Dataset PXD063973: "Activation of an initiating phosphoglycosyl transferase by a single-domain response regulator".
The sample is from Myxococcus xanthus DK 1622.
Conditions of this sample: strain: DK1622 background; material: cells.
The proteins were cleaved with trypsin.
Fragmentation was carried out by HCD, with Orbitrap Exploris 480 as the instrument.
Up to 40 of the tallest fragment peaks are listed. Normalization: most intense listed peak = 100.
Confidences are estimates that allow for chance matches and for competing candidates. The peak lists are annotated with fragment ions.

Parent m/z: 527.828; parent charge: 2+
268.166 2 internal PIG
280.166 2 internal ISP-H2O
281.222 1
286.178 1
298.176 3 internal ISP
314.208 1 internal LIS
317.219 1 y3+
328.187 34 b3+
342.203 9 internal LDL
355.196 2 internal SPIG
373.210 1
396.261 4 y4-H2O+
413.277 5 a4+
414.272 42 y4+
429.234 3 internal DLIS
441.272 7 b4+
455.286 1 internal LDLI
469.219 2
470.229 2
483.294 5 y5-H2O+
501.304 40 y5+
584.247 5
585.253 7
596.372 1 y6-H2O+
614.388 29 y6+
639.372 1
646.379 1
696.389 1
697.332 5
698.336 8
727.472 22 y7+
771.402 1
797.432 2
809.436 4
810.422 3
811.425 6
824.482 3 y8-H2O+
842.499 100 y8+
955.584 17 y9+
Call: VLDLISPIGK, very strong
Modified residues: none; Chemical formula: C49H87N11O14; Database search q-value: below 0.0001; Protein: Transcription termination factor Rho (rho, Q1D9H4); Taxon: Myxococcus xanthus; Measured neutral mass: 1053.641 Da; Order taken from the database: I8-K10